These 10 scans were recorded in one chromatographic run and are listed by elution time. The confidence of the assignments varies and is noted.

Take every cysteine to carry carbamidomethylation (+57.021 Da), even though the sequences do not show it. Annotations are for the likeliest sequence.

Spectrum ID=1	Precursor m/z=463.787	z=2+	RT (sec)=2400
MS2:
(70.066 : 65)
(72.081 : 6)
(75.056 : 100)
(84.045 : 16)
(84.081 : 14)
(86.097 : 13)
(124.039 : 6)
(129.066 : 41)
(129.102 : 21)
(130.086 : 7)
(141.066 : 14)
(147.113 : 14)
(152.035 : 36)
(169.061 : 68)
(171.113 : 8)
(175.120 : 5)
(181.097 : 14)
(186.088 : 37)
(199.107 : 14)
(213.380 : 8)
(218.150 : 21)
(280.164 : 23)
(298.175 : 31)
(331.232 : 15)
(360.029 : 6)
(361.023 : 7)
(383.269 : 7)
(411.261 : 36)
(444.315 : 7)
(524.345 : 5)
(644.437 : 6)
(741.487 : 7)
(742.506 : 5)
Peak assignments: 169.06 [b2-17], 70.07 [P immonium], 186.09 [b2], 411.26 [internal-PTVI], 298.18 [internal-PTV], 280.16 [internal-PTV-18], 129.10 [y1-18], 218.15 [y2], 84.05 [Q-17 immonium], 331.23 [y3], 147.11 [y1], 84.08 [K-17 immonium], 86.10 [L/I immonium], 741.49 [y7], 130.09 [y1-17], 444.32 [y4], 644.44 [y6], 72.08 [V immonium], 524.35 [internal-PTVIL]
Best candidate: GQPTVILAK (confidence 50%) or GQPTVIIAK (confidence 50%)
Mass alone cannot separate the I and L versions.

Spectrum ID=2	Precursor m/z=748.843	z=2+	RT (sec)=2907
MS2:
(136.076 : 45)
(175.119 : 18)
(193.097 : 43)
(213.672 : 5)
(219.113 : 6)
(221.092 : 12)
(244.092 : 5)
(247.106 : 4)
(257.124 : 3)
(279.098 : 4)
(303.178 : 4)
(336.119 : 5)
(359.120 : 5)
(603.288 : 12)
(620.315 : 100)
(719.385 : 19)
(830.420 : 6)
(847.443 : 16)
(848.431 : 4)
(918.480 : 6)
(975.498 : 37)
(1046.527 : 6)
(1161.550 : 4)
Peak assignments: 620.32 [y5], 136.08 [Y immonium], 193.10 [a2], 975.50 [y9], 719.39 [y6], 175.12 [y1], 847.44 [y7], 603.29 [y5-17], 221.09 [b2], 918.48 [y8], 830.42 [y7-17], 336.12 [b3], 244.09 [internal-DAG], 359.12 [internal-DDAG], 279.10 [internal-YD], 303.18 [y2], 257.12 [internal-GAQ]
Best candidate: GYDDAGAQVPGYQR (confidence 99%)
Elemental formula: C64H93N19O23

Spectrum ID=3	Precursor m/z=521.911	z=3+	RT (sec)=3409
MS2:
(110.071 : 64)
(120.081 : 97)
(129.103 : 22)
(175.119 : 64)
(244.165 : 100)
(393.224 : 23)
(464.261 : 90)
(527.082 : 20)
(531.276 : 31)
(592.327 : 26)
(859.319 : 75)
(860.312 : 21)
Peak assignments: 120.08 [F immonium], 464.26 [y4], 859.32 [b8], 110.07 [H immonium], 175.12 [y1], 592.33 [y5], 393.22 [y3]
Best candidate: EYHAADGDLQAAFR (confidence 90%)
Elemental formula: C68H98N20O23

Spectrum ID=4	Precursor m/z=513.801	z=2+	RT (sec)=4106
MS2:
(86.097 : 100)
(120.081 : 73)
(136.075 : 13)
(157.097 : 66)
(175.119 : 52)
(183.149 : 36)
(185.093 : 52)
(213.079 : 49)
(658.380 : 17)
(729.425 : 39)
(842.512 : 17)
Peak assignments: 86.10 [L/I immonium], 157.10 [a2], 175.12 [y1], 185.09 [b2], 729.43 [y6], 842.51 [y7], 658.38 [y5]
Best candidate: SPLAEQLLR (confidence 99%)
Elemental formula: C45H79N13O14

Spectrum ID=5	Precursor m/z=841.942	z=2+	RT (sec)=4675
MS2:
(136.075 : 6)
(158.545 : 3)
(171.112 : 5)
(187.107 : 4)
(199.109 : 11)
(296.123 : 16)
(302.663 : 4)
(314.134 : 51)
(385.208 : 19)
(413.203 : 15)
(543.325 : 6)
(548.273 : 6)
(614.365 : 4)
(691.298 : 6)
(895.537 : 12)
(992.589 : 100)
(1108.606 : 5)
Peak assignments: 992.59 [y10], 314.13 [b3], 385.21 [a4], 296.12 [b3-18], 413.20 [b4], 895.54 [y9], 199.11 [b2], 136.08 [Y immonium], 691.30 [b6], 543.33 [y5], 171.11 [a2], 614.37 [y6]
Best candidate: PTDVYDPPALAPGTLR (confidence 90%)
Elemental formula: C76H119N19O24

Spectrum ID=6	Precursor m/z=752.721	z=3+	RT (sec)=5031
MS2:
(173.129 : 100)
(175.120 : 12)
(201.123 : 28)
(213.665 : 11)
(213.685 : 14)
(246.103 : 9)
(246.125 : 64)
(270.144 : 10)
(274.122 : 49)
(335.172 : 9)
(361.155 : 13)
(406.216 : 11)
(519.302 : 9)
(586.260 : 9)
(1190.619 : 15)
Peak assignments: 173.13 [a2], 246.13 [internal-CL-28], 274.12 [internal-CL], 201.12 [b2], 1190.62 [y13], 361.16 [b3], 406.22 [y4], 335.17 [y3], 519.30 [y5]
Best candidate: TVCLIPSSAHGTNAASAVLAGMK (confidence 90%)
Elemental formula: C95H162N28O31S2
Protein match: Glycine dehydrogenase (decarboxylating) (gcvP, A0AAJ5SK22)

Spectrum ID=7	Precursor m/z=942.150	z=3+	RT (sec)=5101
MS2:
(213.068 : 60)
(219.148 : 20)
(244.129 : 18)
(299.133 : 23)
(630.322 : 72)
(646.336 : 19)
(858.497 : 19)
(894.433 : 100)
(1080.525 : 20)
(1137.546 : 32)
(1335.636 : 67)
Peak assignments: 894.43 [y7], 630.32 [y5], 1335.64 [y12], 1137.55 [y10], 299.13 [internal-PSN], 1080.53 [y9], 858.50 [b8], 646.34 [b6], 244.13 [internal-DK]
Best candidate: TDKTTVLVFVSPSNPTGSVYTPEQTR (confidence 90%)
Elemental formula: C124H198N32O43

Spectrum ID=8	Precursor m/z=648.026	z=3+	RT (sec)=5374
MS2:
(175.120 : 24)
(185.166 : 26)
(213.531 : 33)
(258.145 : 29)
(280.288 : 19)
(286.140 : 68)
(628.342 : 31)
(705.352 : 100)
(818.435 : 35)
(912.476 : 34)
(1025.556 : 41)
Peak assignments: 705.35 [y6], 1025.56 [b9], 818.44 [y7], 912.48 [b8], 185.17 [a2], 175.12 [y1]
Best candidate: VLDRLDEALVISEQSVR (confidence 90%)
Elemental formula: C83H144N24O29

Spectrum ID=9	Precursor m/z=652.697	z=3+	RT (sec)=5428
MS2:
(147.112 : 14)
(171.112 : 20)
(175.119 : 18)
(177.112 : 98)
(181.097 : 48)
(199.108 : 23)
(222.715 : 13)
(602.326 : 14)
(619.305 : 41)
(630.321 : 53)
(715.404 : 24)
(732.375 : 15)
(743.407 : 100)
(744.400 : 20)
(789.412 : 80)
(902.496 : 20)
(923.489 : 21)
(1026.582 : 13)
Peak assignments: 743.41 [b7], 789.41 [y8], 630.32 [b6], 181.10 [internal-PT-18], 619.31 [y6], 199.11 [internal-PT], 923.49 [b9-18], 171.11 [internal-IG], 902.50 [y9], 147.11 [y1], 602.33 [a6]
Best candidate: GRETSVIPTIIGLSQDAAK (confidence 90%)
Elemental formula: C84H146N24O29

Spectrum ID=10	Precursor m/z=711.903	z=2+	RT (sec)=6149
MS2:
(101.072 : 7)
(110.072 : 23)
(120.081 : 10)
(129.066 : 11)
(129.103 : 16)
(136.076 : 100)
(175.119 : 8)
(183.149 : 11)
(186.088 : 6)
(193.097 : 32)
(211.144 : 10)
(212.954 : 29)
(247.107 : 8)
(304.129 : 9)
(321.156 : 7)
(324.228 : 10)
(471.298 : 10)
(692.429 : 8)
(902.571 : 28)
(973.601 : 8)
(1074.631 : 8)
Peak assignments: 136.08 [Y immonium], 902.57 [y8], 129.10 [y1-18], 183.15 [internal-PI-28], 129.07 [b2], 471.30 [internal-PILF], 324.23 [internal-PIL], 120.08 [F immonium], 211.14 [internal-PI], 973.60 [y9], 692.43 [y6], 101.07 [a2], 186.09 [b3]
Best candidate: GAGYTAPILFLTAK (confidence 90%)
Elemental formula: C68H107N15O18

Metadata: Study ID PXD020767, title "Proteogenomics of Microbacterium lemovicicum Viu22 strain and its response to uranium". Sample species: Microbacterium sp. LEw-1055. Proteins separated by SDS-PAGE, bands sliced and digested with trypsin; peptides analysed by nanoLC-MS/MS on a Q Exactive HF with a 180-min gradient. Sample details: strain: Viu22. The digesting enzyme was trypsin. Tandem mass spectra were obtained on Q Exactive HF.